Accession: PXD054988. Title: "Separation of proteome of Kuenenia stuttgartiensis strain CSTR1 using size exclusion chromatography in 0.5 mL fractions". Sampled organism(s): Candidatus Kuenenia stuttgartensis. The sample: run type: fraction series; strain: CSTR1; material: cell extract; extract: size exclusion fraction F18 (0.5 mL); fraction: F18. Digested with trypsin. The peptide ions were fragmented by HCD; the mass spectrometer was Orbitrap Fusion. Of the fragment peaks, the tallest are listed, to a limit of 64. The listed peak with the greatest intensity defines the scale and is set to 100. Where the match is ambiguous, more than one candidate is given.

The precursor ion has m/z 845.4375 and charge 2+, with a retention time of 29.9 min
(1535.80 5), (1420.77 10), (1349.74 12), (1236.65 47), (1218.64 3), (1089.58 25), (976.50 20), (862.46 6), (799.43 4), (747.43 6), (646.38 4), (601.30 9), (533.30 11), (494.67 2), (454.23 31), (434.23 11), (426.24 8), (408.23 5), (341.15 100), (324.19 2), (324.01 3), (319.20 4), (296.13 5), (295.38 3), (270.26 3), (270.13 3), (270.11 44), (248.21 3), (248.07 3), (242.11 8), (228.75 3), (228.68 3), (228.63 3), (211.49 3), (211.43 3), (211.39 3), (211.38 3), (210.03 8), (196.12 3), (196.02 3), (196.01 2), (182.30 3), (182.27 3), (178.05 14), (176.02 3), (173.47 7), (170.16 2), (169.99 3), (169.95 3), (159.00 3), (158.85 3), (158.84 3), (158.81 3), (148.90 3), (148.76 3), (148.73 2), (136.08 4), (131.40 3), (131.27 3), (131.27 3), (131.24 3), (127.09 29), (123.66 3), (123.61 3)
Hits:
  [Carbamidomethyl]-PDAIFLNDTIVDATK (85%)
Matched intensity: 73%; Bonds covered: 12 of 14; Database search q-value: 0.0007; Taxon: Kuenenia stuttgartiensis; Observed mass: 1688.860 Da
Assignments: 127.09 -> a_1 | 242.11 -> a_2 | 270.11 -> b_2 | 319.20 -> y_3 | 341.15 -> b_3 | 426.24 -> a_4 | 434.23 -> y_4 | 454.23 -> b_4 | 533.30 -> y_5 | 601.30 -> b_5 | 646.38 -> y_6 | 747.43 -> y_7 | 862.46 -> y_8 | 976.50 -> y_9 | 1089.58 -> y_10 | 1218.64 -> y_11-H2O | 1236.65 -> y_11 | 1349.74 -> y_12 | 1420.77 -> y_13 | 1535.80 -> y_14